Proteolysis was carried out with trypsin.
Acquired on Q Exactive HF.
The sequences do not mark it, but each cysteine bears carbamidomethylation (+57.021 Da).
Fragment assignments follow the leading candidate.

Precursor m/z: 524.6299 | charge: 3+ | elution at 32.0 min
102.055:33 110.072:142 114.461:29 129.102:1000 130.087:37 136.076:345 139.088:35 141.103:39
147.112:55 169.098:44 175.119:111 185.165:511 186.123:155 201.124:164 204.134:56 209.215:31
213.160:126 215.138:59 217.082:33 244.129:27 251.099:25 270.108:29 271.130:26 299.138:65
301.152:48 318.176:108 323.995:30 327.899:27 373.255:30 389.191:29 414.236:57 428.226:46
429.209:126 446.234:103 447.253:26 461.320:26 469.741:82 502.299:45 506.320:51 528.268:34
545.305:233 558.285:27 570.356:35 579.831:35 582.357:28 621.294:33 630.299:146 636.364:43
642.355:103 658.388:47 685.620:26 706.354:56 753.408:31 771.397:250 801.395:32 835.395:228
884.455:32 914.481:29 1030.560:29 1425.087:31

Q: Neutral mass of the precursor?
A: First m/z − 1.00728, then × 3: 1570.868 Da.

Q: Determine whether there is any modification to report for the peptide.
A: No, none to report.

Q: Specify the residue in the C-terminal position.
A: Lysine [K].

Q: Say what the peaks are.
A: y1 (147.11), y2 (204.13), y3 (318.18), y4 (446.23), y5 (545.31), y6 (658.39), y10 (1030.56), y11(2+) (579.83), y12(2+) (636.36), b2 (186.12), b3 (301.15), b4 (414.24), b9 (914.48), y1-H2O (129.10), y1-NH3 (130.09), y4-H2O (428.23), y4-NH3 (429.21), y5-NH3 (528.27), b2-NH3 (169.10), internal-GVS (244.13), immonium E (102.06)

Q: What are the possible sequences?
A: GKDIKGVSEIVQNGK (99%)

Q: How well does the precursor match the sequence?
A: Error in ppm: 0.0 (calculated m/z 524.6299).

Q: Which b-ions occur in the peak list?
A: b2, b3, b4 and b9.

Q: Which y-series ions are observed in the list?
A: y1, y2, y3, y4, y5, y6, y10, y11 and y12.

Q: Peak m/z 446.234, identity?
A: It is y4 at m/z 446.234: the last 4 residues (QNGK), charge 1+.